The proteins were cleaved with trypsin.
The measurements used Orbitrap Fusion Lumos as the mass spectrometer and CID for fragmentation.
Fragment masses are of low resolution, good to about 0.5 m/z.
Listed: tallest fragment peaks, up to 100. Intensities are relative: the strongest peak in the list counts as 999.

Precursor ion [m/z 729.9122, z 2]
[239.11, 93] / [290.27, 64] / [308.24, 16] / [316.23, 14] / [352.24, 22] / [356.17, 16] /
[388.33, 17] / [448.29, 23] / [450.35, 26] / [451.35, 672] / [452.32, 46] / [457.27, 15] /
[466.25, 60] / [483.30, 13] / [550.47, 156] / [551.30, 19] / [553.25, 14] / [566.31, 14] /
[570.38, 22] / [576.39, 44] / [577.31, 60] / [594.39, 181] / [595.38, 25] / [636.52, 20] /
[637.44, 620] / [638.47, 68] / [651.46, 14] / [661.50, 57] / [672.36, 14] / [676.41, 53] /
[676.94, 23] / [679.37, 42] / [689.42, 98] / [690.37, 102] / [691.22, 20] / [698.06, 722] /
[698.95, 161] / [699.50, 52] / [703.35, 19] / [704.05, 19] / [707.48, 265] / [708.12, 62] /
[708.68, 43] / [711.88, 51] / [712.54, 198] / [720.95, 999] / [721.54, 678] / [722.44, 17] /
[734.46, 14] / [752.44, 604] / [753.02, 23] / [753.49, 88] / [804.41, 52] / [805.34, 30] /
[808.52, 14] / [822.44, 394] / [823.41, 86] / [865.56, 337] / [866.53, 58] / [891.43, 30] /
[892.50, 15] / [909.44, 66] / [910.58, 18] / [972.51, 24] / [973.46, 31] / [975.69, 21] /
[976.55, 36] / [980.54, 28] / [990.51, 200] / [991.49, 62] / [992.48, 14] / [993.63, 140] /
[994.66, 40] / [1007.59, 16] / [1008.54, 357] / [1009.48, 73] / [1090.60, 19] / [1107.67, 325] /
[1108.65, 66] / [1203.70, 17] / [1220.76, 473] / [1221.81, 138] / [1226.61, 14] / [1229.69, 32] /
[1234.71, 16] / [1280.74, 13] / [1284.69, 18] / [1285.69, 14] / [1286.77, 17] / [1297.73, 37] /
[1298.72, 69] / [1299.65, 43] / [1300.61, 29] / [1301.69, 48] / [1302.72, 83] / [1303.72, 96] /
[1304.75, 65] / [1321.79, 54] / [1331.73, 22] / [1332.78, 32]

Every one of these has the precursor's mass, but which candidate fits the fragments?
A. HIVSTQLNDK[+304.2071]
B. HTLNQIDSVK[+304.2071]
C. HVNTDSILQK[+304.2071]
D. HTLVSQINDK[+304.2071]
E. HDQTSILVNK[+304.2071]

Choice B, HTLNQIDSVK[+304.2071]. Matched b and y ions by option: 5 for A, 18 for B, 9 for C, 9 for D and 4 for E.

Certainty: very high
Labelled peaks:
y1 451.35
y2 550.47
y3 637.44
y4 752.44
y5 865.56
y6 993.63
y7 1107.67
y8 1220.76
y9 1321.79
y9^2 661.50
b2 239.11
b3 352.24
b4 466.25
b5 594.39
b6 707.48
b7 822.44
b8 909.44
b9 1008.54
y6-18 975.69
y6-17 976.55
y9-18 1303.72
b4-18 448.29
b5-18 576.39
b5-17 577.31
b6-18 689.42
b6-17 690.37
b7-18 804.41
b8-18 891.43
b9-18 990.51
a9 980.54
prec-18^2 720.95
y1 iso1 452.32
y2 iso1 551.30
b5 iso1 595.38
y3 iso1 638.47
b6-17 iso1 691.22
b7 iso1 823.41
y5 iso1 866.53
b8 iso1 910.58
y6 iso1 994.66
b9 iso1 1009.48
y7 iso1 1108.65
y8 iso1 1221.81